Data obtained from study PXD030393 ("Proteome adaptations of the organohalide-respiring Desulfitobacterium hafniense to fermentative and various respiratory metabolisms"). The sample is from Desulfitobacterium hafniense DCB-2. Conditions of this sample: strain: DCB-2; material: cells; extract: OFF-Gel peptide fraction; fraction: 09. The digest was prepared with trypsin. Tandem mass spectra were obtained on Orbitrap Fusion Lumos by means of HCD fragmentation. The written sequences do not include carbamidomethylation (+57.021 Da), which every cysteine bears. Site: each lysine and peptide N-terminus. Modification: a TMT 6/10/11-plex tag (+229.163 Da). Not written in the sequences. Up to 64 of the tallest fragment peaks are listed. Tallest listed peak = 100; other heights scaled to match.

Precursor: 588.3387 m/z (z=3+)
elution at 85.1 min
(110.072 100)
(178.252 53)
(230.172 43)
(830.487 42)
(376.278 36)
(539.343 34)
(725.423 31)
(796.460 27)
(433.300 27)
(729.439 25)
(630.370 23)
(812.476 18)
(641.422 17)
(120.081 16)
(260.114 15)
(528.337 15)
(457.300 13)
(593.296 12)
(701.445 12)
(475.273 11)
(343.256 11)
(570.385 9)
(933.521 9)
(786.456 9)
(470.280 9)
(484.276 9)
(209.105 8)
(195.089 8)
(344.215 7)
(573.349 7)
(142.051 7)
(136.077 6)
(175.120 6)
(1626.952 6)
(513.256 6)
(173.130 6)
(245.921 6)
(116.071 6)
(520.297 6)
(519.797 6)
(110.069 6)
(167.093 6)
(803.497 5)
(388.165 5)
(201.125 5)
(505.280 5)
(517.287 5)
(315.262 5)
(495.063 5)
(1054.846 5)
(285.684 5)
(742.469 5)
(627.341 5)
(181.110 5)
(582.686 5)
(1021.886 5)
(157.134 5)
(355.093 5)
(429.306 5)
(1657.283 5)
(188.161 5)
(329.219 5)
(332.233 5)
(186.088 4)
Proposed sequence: ITEGVTHAWYK
Match probability: 99%
Mods: only the fixed ones
Formula: C77[13C]8H129N17[15N]2O21
Theoretical neutral mass: 1761.9820 Da
Backbone bonds with an ion: 9 of 10
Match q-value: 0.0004
Source protein: Hydrogen:quinone oxidoreductase (Dhaf_2742, B8FWF6)
Position in protein: 298-308
Protein's organism: Desulfitobacterium hafniense
Identified fragments:
376.278 y1
539.343 y2
725.423 y3
796.460 y4
933.521 y5
343.256 b1
573.349 b3
630.370 b4
729.439 b5
830.487 b6
484.276 b7²⁺
519.797 b8²⁺
812.476 b6-H2O
475.273 b7-H2O²⁺
315.262 a1
701.445 a5
173.130 int(VT-CO)
181.110 int(HA-CO)
201.125 int(VT)
209.105 int(HA)
110.072 imm(H)
136.077 imm(Y)
230.172 tag ion
520.297 b8²⁺ isotope